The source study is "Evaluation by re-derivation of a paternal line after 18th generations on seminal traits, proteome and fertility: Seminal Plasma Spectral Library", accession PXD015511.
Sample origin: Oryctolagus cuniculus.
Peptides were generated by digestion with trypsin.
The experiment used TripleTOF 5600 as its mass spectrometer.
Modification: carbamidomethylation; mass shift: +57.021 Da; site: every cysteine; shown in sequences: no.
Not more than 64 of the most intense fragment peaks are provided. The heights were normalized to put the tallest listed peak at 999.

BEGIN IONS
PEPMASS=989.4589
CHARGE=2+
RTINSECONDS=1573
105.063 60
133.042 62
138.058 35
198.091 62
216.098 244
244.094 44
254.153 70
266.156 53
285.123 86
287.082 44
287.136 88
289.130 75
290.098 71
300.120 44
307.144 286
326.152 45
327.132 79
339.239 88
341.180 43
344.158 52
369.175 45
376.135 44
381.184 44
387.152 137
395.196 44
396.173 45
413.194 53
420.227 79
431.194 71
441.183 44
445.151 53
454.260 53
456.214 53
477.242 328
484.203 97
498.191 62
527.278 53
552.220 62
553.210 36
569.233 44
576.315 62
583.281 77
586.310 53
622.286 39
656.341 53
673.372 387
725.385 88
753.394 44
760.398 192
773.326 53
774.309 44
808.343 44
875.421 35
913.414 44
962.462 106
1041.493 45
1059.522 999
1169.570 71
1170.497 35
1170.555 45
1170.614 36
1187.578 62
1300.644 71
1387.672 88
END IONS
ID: SQAGSCSLQPSDSPVGLCK (very likely)
PTMs: only the fixed ones; Chemical formula: C79H132N24O31S2; Theoretical neutral mass: 1976.8932 Da; Explained intensity: 71%; Cleavages seen: 16 of 18; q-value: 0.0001; Protein match: Fetuin B (FETUB, G1SEK8); Residues: 252-270; Precursor neutral mass: 1976.903 Da; Order not fixed by the main ion series: S1-Q2, C18-K19
Identified fragments: 133.042 -> imm(C(cam)), 198.091 -> b(2)-H2O, 216.098 -> b(2), 287.136 -> b(3), 289.130 -> y(2)-H2O, 290.098 -> internal-SDS, 300.120 -> internal-PSD, 307.144 -> y(2), 326.152 -> b(4)-H2O, 327.132 -> b(4)-NH3, 341.180 -> internal-SPVG, 344.158 -> b(4), 387.152 -> internal-PSDS, 420.227 -> y(3), 431.194 -> b(5), 477.242 -> y(4), 484.203 -> internal-PSDSP, 576.315 -> y(5), 656.341 -> y(6)-NH3, 673.372 -> y(6), 760.398 -> y(7), 773.326 -> b(8)-H2O, 774.309 -> b(8)-NH3, 875.421 -> y(8), 962.462 -> y(9), 1041.493 -> y(10)-H2O, 1059.522 -> y(10), 1169.570 -> y(11)-H2O, 1170.555 -> y(11)-NH3, 1187.578 -> y(11), 1300.644 -> y(12), 1387.672 -> y(13)